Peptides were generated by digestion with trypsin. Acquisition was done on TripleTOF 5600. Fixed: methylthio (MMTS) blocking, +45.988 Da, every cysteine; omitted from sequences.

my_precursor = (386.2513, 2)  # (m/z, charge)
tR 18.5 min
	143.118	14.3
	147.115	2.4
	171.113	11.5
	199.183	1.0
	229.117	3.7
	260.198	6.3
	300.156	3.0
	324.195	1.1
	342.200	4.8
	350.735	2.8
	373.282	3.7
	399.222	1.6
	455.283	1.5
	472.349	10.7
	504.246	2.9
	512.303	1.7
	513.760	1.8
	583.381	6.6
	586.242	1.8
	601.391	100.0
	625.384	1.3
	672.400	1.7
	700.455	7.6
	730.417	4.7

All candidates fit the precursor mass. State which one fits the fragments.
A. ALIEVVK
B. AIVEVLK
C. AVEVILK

C
Matched ions (b and y): 4 for A, 6 for B and 12 for C.

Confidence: 0.99
Ion assignments: 147.115 (y1); 260.198 (y2); 373.282 (y3); 472.349 (y4); 601.391 (y5); 700.455 (y6); 350.735 (y6(2+)); 171.113 (b2); 300.156 (b3); 399.222 (b4); 512.303 (b5); 625.384 (b6); 583.381 (y5-H2O); 143.118 (a2); 229.117 (int(VE)); 324.195 (int(EVI-H2O)); 342.200 (int(EVI)); 455.283 (int(EVIL))